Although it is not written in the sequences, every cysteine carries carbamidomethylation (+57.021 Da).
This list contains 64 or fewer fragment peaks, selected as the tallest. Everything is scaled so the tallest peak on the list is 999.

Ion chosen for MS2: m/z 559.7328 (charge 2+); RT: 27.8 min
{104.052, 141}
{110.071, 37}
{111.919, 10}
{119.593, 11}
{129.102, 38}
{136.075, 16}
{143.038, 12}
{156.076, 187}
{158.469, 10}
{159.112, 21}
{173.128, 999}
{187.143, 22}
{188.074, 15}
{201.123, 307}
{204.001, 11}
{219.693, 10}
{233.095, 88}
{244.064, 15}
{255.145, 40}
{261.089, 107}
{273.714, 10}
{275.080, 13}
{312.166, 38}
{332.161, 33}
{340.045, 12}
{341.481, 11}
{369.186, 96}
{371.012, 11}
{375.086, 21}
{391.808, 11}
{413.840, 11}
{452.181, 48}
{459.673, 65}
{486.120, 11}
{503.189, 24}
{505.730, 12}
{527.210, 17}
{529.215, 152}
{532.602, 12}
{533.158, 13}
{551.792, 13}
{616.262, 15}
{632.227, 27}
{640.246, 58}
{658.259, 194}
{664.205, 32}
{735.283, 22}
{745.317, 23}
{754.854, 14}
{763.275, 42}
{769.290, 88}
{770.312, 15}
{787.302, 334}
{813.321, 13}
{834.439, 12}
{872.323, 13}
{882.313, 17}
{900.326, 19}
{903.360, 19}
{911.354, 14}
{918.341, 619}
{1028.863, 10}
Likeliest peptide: SIMEECGGVH (confidence 0.99)
Modifications: only the fixed ones
Chemical formula: C44H71N13O17S2
Precursor error: -2.0 ppm
Matched intensity: 83%
Cleavages seen: 8 of 9
Protein: Vigilin (HDLBP, Q00341)
Protein positions: 678-687
Measured neutral mass: 1117.451 Da
Peak identities:
104.05: imm(M)
110.07: imm(H)
156.08: y1+
173.13: a2+
201.12: b2+
233.10: int. ME-CO
255.15: y2+
261.09: int. ME
275.08: int. CGG
312.17: y3+
332.16: b3+
369.19: y4+
459.67: y8++
529.22: y5+
640.25: y6-H2O+
658.26: y6+
769.29: y7-H2O+
787.30: y7+
900.33: y8-H2O+
918.34: y8+

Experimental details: Source species: Homo sapiens. MS/MS fragmentation: HCD.